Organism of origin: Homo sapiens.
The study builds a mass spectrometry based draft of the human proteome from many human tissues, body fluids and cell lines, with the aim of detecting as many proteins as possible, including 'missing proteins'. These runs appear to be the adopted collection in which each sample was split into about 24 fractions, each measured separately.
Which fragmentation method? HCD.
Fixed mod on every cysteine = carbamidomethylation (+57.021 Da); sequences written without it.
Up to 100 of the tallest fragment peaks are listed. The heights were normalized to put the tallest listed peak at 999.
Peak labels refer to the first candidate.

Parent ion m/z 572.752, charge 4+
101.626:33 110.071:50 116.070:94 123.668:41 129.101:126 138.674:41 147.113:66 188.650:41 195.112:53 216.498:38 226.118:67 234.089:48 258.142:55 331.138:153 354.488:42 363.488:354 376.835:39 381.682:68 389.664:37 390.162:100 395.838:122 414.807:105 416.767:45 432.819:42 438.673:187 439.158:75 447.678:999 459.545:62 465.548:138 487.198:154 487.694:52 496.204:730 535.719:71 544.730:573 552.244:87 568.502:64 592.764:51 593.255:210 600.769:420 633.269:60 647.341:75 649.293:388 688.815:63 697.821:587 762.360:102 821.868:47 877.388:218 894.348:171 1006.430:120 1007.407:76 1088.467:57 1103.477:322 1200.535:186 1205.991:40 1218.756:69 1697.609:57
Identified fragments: y1 (147.11); y5 (647.34); y6 (762.36); y6^2 (381.68); y7 (877.39); y8 (1006.43); y9 (1103.48); y9^2 (552.24); y10 (1200.54); y10^2 (600.77); y11^2 (649.29); y12^2 (697.82); y12^3 (465.55); b6^2 (390.16); b7 (894.35); b7^2 (447.68); b8^2 (496.20); b8^3 (331.14); b9^2 (544.73); b9^3 (363.49); b10^2 (593.26); b10^3 (395.84); y1-H2O (129.10); y2-H2O (258.14); y12-H2O^2 (688.82); b7-H2O^2 (438.67); b7-NH3^2 (439.16); b8-H2O^2 (487.20); b8-NH3^2 (487.69); b9-H2O^2 (535.72); b11-NH3^2 (633.27); a2 (234.09); internal PP (195.11); immonium H (110.07)
Peptide candidates:
  CTHHKDDPPPPEDDENKEK (confidence 99%)
Modified residues: only the fixed ones | Chemical formula: C94H142N28O37S | Calculated mass: 2286.9811 Da | Intensity explained: 86% | Neutral mass: 2286.979 Da